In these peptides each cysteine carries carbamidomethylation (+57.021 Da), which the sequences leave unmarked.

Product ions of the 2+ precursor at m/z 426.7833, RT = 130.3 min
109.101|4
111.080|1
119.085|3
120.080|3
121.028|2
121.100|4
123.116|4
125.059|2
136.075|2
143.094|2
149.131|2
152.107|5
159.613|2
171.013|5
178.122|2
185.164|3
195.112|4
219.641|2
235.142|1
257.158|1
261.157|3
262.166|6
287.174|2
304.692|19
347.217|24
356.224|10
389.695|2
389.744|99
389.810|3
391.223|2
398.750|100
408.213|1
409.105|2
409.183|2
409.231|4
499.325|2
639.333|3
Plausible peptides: no confident match
Precursor neutral mass: 851.552 Da

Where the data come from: Protein digestion was performed with trypsin. Instrument: Orbitrap Exploris 480, HCD.